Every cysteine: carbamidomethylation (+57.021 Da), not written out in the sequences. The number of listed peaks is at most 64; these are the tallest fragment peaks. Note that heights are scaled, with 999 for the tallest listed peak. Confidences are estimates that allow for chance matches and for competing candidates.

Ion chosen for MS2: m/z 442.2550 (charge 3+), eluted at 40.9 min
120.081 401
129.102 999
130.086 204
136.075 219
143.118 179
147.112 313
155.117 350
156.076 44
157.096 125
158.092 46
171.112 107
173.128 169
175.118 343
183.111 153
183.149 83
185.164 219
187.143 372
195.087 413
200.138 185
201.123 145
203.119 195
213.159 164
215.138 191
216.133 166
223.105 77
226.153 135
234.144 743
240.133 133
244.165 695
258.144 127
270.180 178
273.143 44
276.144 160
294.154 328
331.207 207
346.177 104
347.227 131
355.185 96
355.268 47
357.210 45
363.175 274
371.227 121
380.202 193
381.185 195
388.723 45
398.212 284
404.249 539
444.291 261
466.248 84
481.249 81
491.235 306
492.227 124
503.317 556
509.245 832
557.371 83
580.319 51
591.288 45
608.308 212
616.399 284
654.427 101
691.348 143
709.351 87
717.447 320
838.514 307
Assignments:
* 147.112 = y1
* 234.144 = y2
* 347.227 = y3
* 404.249 = y4
* 503.317 = y5
* 616.399 = y6
* 717.447 = y7
* 195.087 = b2
* 294.154 = b3
* 381.185 = b4
* 509.245 = b5
* 608.308 = b6
* 355.185 = b7(2+)
* 129.102 = y1-18
* 130.086 = y1-17
* 216.133 = y2-18
* 276.144 = b3-18
* 363.175 = b4-18
* 491.235 = b5-18
* 591.288 = b6-17
* 691.348 = b7-18
* 346.177 = b7-18(2+)
* 481.249 = a5
* 580.319 = a6
* 143.118 = internal-GI-28
* 157.096 = internal-GV
* 171.112 = internal-GI
* 173.128 = internal-VT-28
* 183.111 = internal-VT-18
* 185.164 = internal-LV-28
* 187.143 = internal-TL-28
* 201.123 = internal-VT
* 213.159 = internal-LV
* 215.138 = internal-TL
* 240.133 = internal-GIS-18
* 258.144 = internal-GIS
* 270.180 = internal-LVG
* 357.210 = internal-VGIS
* 371.227 = internal-TLVG
Match: HGVSQVTLVGISK
P(correct): 0.99
Formula: C58H101N17O18
Calculated monoisotopic mass: 1323.7510 Da
Precursor error: -5.9 ppm
Matched intensity: 68%
Bond coverage: 11 of 12
Species: Mus musculus
Precursor neutral mass: 1323.743 Da
Residues the ladder does not order: H1-G2

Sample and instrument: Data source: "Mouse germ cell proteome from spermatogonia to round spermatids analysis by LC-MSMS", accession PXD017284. Sample species: Mus musculus. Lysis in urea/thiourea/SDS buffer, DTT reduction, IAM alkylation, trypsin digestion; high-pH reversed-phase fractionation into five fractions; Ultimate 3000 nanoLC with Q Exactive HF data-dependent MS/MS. Recorded for this sample: material: male germ cells; fraction: fraction 5. The proteins were cleaved with trypsin. Instrument: Q Exactive HF; fragmentation: HCD.